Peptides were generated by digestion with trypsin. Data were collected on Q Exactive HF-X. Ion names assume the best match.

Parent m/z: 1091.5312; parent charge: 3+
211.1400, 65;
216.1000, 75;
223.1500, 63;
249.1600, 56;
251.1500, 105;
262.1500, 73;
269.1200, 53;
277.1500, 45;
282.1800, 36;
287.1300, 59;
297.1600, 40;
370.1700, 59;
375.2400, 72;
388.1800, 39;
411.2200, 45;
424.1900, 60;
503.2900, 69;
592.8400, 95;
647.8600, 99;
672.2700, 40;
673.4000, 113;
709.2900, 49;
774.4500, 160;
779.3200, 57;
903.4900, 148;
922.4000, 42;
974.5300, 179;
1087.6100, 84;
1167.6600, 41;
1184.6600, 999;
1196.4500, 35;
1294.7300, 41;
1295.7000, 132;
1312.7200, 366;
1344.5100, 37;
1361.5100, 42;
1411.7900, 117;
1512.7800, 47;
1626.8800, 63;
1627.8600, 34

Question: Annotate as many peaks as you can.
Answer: 262.1500 [y2 +SR]; 375.2400 [y3 +L]; 503.2900 [y4 +Q]; 673.4000 [y6 +GL]; 774.4500 [y7 +T]; 903.4900 [y8 +E]; 974.5300 [y9 +A]; 1087.6100 [y10 +L]; 1184.6600 [y11 +P]; 592.8400 [y11++]; 1312.7200 [y12 +Q]; 1411.7900 [y13 +V]; 1626.8800 [y15 +NT]; 277.1500 [b2 +YL]; 424.1900 [b3 +M(ox)]; 709.2900 [b6 +GNN]; 1361.5100 [b12]; 1167.6600 [y11-NH3]; 1294.7300 [y12-H2O]; 1295.7000 [y12-NH3]; 647.8600 [y12-H2O++]; 1196.4500 [b11-H2O]; 1344.5100 [b12-NH3]; 249.1600 [a2]; 216.1000 [internal-NT]; 282.1800 [internal-PLA]; 388.1800 [internal-TANT]

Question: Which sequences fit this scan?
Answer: YLM(ox)GNNSSEDSFLTANTVQPLAETGLQLSR
Confidence: 99%